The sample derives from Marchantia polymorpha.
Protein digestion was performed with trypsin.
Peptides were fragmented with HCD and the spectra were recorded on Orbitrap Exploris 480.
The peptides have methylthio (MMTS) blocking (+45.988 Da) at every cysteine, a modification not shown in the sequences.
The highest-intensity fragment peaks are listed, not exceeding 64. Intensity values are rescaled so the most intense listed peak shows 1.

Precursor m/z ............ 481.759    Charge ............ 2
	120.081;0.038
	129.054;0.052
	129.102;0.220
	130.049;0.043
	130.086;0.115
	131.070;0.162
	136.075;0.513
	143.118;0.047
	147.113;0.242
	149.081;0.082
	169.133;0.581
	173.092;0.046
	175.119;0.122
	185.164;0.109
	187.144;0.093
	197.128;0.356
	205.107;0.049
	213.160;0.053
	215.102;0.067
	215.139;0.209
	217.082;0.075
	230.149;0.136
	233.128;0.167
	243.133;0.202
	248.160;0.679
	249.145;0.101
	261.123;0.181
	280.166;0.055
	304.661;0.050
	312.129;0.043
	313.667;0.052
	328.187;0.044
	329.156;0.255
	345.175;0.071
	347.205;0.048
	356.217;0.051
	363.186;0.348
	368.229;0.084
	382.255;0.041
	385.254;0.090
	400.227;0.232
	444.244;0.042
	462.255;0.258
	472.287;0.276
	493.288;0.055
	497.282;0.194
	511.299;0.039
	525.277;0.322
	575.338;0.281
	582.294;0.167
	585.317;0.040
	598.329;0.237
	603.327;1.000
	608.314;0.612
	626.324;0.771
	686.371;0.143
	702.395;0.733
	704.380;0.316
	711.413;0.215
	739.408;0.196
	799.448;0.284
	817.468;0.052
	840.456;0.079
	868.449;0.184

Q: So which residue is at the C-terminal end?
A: Arginine [R].

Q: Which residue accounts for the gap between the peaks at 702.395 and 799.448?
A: The peaks are 97.053 apart, matching proline (P) with residue mass 97.053.

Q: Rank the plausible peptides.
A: YPVMSPLR, 99%

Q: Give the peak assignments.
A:
y1: 175.119
y3: 385.254
y4: 472.287
y5: 603.327
y6: 702.395
y7: 799.448
y7^2: 400.227
b2: 261.123
y3-NH3: 368.229
y5-H2O: 585.317
a2: 233.128
imm. Y: 136.075
Likely co-fragmented peptide: DGRPVTIELVDTK [z=3] - y1 147.113, y2 248.160, b3 329.156, y3 363.186, y4 462.255, b5 525.277, y5 575.338, b6 626.324, y6 704.380, b7 739.408, y7 817.468, b8 868.449